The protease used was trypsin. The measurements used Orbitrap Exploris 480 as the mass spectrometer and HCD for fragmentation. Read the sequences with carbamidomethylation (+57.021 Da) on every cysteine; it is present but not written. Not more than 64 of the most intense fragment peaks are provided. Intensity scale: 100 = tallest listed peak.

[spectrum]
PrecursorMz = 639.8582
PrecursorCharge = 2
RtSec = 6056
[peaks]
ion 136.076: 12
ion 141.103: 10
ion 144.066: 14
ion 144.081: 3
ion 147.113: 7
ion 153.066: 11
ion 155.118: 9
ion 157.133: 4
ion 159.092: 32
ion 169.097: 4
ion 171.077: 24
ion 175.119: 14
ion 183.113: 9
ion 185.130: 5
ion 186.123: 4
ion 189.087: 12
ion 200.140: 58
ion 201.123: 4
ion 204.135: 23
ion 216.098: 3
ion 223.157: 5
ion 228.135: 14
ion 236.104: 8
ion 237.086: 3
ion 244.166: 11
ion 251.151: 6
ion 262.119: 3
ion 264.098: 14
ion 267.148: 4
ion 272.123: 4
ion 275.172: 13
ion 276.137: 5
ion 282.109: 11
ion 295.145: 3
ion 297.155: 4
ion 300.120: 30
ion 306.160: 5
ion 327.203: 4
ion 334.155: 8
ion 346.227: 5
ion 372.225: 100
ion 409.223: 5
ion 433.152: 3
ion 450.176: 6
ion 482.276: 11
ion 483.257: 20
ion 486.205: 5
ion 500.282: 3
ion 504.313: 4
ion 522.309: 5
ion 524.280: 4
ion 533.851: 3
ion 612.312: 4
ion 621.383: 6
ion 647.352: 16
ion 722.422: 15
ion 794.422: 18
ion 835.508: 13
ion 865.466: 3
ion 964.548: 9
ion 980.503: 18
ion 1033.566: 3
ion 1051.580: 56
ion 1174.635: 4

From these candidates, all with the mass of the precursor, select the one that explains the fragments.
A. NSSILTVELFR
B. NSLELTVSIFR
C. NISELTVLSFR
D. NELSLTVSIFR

The answer is C.

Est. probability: 99%
Labelled peaks: 175.119 is y1, 409.223 is y3, 522.309 is y4, 722.422 is y6, 835.508 is y7, 964.548 is y8, 1051.580 is y9, 228.135 is b2, 1033.566 is y9-H2O, 297.155 is b3-H2O, 200.140 is a2